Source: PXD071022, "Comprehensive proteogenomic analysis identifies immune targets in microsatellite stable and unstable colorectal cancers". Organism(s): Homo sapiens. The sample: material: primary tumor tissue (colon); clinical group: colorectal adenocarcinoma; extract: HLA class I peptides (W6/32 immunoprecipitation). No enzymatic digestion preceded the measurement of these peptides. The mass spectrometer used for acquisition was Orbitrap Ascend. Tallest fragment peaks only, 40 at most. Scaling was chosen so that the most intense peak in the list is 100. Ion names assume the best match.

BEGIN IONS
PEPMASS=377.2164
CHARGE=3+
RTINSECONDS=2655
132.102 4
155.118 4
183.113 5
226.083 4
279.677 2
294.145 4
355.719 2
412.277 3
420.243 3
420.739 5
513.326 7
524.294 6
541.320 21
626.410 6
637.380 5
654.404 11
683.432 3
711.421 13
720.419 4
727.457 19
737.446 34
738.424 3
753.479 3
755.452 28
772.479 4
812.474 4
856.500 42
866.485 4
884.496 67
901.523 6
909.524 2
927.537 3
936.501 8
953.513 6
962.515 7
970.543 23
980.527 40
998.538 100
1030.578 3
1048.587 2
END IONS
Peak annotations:
y1: 132.10
b3: 412.28
b4: 541.32
b5: 654.40
b6: 755.45
b7: 884.50
b8: 998.54
b4-NH3: 524.29
b5-NH3: 637.38
b6-H2O: 737.45
b6-NH3: 738.42
b7-H2O: 866.49
b8-H2O: 980.53
a4: 513.33
a5: 626.41
a6: 727.46
a7: 856.50
a8: 970.54
Putative IDs: {"RVREITENL": 0.99}
Monoisotopic mass: 1128.6251 Da
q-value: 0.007
Species: Homo sapiens
Measured neutral mass: 1128.627 Da
Order not shown by the fragments: R1-R3